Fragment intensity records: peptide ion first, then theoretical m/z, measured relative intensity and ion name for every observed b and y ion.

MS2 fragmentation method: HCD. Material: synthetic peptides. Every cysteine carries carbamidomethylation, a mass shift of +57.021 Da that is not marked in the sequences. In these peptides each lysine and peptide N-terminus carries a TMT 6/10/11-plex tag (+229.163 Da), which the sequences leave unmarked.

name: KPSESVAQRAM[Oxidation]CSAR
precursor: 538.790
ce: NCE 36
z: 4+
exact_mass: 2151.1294
mz: [175.1190, 294.2177, 333.1881, 386.2601, 450.7814, 481.2891, 493.2188, 494.2974, 543.8316, 553.9799, 579.3502, 587.4281, 607.3235, 626.7979, 640.2542, 643.3795, 660.0132, 711.2913, 734.8352, 783.3616]
rel_int: [588, 1000, 118, 59, 294, 294, 177, 529, 588, 59, 471, 118, 59, 118, 59, 235, 177, 118, 118, 471]
ion: ["y1", "b1++", "y3", "b3++", "b4++", "b9+++", "y4", "b5++", "b6++", "b11+++", "b7++", "b1", "b12+++", "y11++", "y5", "b8++", "b14+++", "y6", "y13++", "y14++"]

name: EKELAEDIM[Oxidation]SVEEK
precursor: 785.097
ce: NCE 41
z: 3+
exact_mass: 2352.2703
mz: [358.7390, 359.2128, 376.2757, 423.2603, 479.8023, 505.3183, 515.3209, 579.8422, 634.3609, 637.3557, 693.8976, 716.4707, 733.4293, 767.4153, 820.4614, 845.5133, 958.5974, 1029.6345, 1158.6770, 1273.7040]
rel_int: [30, 70, 250, 270, 170, 190, 140, 140, 220, 1000, 80, 30, 100, 10, 130, 70, 30, 30, 20, 80]
ion: ["b2++", "b1", "y1", "b3++", "b4++", "y2", "b5++", "b6++", "y3", "b7++", "b8++", "b2", "y4", "b9++", "y5", "b3", "b4", "b5", "b6", "b7"]

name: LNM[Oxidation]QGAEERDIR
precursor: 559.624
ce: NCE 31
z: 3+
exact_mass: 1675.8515
mz: [175.1190, 280.1692, 288.2030, 343.2543, 344.6905, 457.2972, 604.3326, 695.3351, 751.8772, 989.4924]
rel_int: [70, 30, 1000, 20, 80, 30, 10, 900, 20, 20]
ion: ["y1", "y4++", "y2", "b1", "y5++", "b2", "b3", "b10++", "b11++", "b7"]

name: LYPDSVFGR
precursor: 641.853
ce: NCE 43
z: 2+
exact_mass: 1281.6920
mz: [175.1190, 232.1404, 343.2543, 379.2088, 389.1981, 506.3176, 565.3093, 680.3362, 718.3973, 777.3890, 805.4293, 904.4977, 940.4523]
rel_int: [410, 120, 860, 110, 20, 520, 1000, 60, 340, 260, 260, 50, 140]
ion: ["y1", "y2", "b1", "y3", "y7++", "b2", "y5", "y6", "b4", "y7", "b5", "b6", "y8"]

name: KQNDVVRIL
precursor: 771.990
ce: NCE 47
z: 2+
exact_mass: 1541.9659
mz: [245.1860, 401.2871, 472.7819, 500.3555, 522.3161, 571.8503, 587.4281, 599.4239, 649.9009, 714.4509, 828.4938, 829.5296, 944.5566, 956.5524, 1043.6250, 1142.6934]
rel_int: [30, 70, 1000, 50, 150, 60, 80, 290, 20, 30, 20, 30, 160, 20, 20, 30]
ion: ["y2", "y3", "b4++", "y4", "b5++", "b6++", "b1", "y5", "b7++", "y6", "y7", "b3", "b4", "y8", "b5", "b6"]

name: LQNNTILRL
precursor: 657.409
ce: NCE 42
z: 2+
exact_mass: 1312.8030
mz: [132.1019, 288.2030, 343.2543, 401.2871, 471.3128, 514.3712, 585.3558, 591.8615, 615.4188, 699.3987, 729.4617, 800.4464, 843.5047, 913.5305, 971.5632, 1026.6145]
rel_int: [30, 340, 1000, 250, 570, 130, 460, 190, 120, 620, 110, 970, 150, 330, 420, 190]
ion: ["y1", "y2", "b1", "y3", "b2", "y4", "b3", "b8++", "y5", "b4", "y6", "b5", "y7", "b6", "y8", "b7"]

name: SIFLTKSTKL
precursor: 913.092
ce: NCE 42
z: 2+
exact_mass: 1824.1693
mz: [317.2022, 430.2863, 489.3598, 568.3762, 577.3547, 590.4075, 624.9182, 677.4395, 690.4388, 698.4524, 791.4865, 1034.6974, 1135.7451, 1148.7444, 1248.8291, 1395.8976]
rel_int: [1000, 748, 158, 63, 884, 221, 116, 253, 284, 63, 179, 179, 189, 137, 84, 116]
ion: ["b1", "b2", "y2", "y6++", "b3", "y3", "y7++", "y4", "b4", "y8++", "b5", "y5", "y6", "b6", "y7", "y8"]

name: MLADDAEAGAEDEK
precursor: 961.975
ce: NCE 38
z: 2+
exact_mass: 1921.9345
mz: [361.2107, 376.2757, 474.2948, 505.3183, 545.3318, 620.3453, 660.3588, 749.3879, 775.3857, 820.4250, 846.4229, 877.4465, 948.4836, 975.4655, 1046.5026, 1077.5261, 1103.5240, 1148.5632, 1263.5902, 1303.6038, 1378.6172, 1418.6307, 1449.6543, 1562.7383]
rel_int: [970, 560, 610, 960, 330, 310, 630, 200, 1000, 130, 250, 330, 390, 430, 200, 90, 160, 310, 200, 60, 90, 170, 130, 60]
ion: ["b1", "y1", "b2", "y2", "b3", "y3", "b4", "y4", "b5", "y5", "b6", "y6", "y7", "b7", "b8", "y8", "b9", "y9", "y10", "b11", "y11", "b12", "y12", "y13"]

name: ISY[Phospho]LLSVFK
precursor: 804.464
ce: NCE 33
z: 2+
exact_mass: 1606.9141
mz: [343.2543, 376.2757, 430.2863, 523.3442, 622.4125, 673.3160, 709.4446, 786.4000, 822.5287, 899.4841, 935.6127, 986.5161, 1085.5845, 1178.6423, 1232.6530, 1265.6744]
rel_int: [1000, 850, 230, 780, 300, 150, 520, 370, 280, 320, 130, 60, 90, 90, 130, 410]
ion: ["b1", "y1", "b2", "y2", "y3", "b3", "y4", "b4", "y5", "b5", "y6", "b6", "b7", "y7", "b8", "y8"]